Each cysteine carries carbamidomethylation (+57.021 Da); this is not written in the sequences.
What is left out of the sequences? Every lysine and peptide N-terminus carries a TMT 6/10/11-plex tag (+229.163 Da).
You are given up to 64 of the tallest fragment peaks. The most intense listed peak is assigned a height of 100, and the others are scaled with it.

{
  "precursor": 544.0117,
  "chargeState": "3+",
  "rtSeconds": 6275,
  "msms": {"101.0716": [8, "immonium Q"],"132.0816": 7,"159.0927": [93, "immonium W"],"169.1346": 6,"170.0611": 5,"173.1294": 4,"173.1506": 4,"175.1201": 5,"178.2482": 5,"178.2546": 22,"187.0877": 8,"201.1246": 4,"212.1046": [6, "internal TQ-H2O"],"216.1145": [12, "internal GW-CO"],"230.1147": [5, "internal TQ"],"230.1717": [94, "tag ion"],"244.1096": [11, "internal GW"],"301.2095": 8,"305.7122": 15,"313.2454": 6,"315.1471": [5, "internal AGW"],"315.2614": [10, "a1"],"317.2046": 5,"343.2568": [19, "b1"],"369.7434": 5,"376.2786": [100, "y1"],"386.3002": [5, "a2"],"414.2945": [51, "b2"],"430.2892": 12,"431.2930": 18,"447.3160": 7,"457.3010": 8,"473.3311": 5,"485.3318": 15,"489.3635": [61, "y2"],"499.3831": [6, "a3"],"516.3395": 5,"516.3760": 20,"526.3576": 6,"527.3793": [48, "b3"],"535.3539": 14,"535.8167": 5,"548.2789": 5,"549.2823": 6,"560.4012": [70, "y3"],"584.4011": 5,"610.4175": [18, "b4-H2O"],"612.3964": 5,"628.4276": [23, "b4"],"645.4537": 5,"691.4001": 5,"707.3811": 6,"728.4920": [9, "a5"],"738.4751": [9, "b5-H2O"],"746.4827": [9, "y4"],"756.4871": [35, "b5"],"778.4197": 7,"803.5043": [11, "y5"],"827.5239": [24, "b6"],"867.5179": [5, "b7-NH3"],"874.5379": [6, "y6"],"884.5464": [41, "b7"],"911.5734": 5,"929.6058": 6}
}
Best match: LAITQAGWAIK
Est. probability: 99%
Elemental formula: C71[13C]8H130N16[15N]2O18; Mass error: +6.9 ppm; Matched intensity: 74%; Bonds covered: 10 of 10; Source protein: DUF4116 domain-containing protein (Dhaf_2043, B8FRU2); Residues: 96-106; Species: Desulfitobacterium hafniense; Measured neutral mass: 1629.013 Da

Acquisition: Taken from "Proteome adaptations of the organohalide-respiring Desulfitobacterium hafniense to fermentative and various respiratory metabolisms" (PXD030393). Sample origin: Desulfitobacterium hafniense DCB-2. Sample details: strain: DCB-2; material: cells; extract: OFF-Gel peptide fraction; fraction: 12. The protease here was trypsin. Instrument and fragmentation method: Orbitrap Fusion Lumos, HCD.